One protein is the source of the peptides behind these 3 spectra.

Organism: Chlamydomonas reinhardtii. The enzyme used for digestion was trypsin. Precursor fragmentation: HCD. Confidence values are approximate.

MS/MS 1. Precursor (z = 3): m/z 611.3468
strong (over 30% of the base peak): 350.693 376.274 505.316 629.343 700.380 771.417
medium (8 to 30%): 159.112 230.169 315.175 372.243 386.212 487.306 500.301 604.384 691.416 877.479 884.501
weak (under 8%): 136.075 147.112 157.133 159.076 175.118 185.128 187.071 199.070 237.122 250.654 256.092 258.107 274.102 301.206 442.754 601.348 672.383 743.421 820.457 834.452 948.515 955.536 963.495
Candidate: [+229.1629]-AAQEAALAGESVEK[+229.1629]
Certainty: very strong, 99%
Fragment assignments:
internal AL-CO: 157.133
internal GE-CO: 159.076
internal AL: 185.128
internal GE: 187.071
intact tag: 230.169
internal GES-H2O: 256.092
internal QE: 258.107
internal GES: 274.102
b1: 301.206
b2: 372.243
y1: 376.274
y2-H2O: 487.306
b3: 500.301
y2: 505.316
a4: 601.348
y3: 604.384
b4: 629.343
a5: 672.383
y4: 691.416
b5: 700.380
a6: 743.421
b6: 771.417
y5: 820.457
y6: 877.479
b7: 884.501
y7: 948.515
b8: 955.536

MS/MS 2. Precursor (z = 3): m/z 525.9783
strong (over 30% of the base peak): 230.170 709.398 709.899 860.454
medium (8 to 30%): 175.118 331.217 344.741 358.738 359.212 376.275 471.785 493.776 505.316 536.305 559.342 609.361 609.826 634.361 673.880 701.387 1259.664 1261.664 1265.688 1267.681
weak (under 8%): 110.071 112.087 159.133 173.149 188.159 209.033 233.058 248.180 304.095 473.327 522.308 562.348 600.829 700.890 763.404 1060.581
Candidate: [+229.1629]-EK[+229.1629]PEEEK[+229.1629]
Certainty: very strong, 99%
Fragment assignments:
intact tag: 230.170
a1: 331.217
b2^2+: 358.738
b1: 359.212
y1: 376.275
b4^2+: 471.785
y2: 505.316
b5^2+: 536.305
b6^2+: 600.829
y6^2+: 609.361
y3: 634.361
y4: 763.404
y5: 860.454

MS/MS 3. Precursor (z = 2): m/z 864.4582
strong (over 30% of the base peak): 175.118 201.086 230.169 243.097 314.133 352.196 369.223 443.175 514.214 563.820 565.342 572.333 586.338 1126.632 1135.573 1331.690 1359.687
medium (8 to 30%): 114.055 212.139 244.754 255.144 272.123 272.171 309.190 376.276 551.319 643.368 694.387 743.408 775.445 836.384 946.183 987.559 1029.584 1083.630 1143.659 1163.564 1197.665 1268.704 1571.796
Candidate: [+42.0106]-AEAEAAPPVREPVPPR
Certainty: very strong, 99%
Fragment assignments:
b1: 114.055
y1: 175.118
internal EA: 201.086
b2: 243.097
y2-NH3: 255.144
internal AEA: 272.123
y2: 272.171
b3: 314.133
y3-NH3: 352.196
y3: 369.223
b4: 443.175
b5: 514.214
y10-NH3^2+: 563.820
y5: 565.342
y10^2+: 572.333
y12^2+: 643.368
y6: 694.387
y14^2+: 743.408
y9-NH3: 1029.584
y10-NH3: 1126.632
a11: 1135.573
y10: 1143.659
b11: 1163.564
y11-NH3: 1197.665
y12-NH3: 1268.704
a13: 1331.690
b13: 1359.687

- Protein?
  SUI1 domain-containing protein (CHLRE_07g353550v5, A0A2K3DLH8).

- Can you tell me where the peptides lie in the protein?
  AEAEAAPPVREPVPPR (2-17), AAQEAALAGESVEK (47-60), EKPEEEK (65-71).

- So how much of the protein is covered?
  Together they cover 37 out of 190 residues (19%).